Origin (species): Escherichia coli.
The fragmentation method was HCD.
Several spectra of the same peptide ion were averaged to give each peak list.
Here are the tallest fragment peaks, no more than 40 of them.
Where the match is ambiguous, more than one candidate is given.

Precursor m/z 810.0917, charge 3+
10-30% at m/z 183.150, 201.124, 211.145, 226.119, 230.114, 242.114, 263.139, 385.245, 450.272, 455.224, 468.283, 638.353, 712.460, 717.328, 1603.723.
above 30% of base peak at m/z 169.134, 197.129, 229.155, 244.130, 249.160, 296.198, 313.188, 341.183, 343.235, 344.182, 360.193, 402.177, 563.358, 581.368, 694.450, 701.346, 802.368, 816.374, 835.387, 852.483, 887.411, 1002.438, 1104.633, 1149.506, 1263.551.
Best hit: LSLALTLIPSGVNFDADENDPVK
Est. probability: 0.99
Modifications: none; Formula: C108H174N26O37; Matched intensity: 67%; Bond coverage: 11 of 22
Explained peaks:
169.134  int PV-CO
183.150  int IP-CO
197.129  int PV
201.124  b2
211.145  int IP
226.119  int SGV-H2O
229.155  y2-NH3
242.114  int PSG
244.130  int SGV
296.198  b3-H2O
341.183  int PSGV
343.235  y3
385.245  b4
455.224  int PSGVN
581.368  b6-H2O
694.450  b7-H2O
701.346  y6
712.460  b7
802.368  y15(2+)
816.374  y7
887.411  y8
1002.438  y9
1149.506  y10
1263.551  y11
1603.723  y15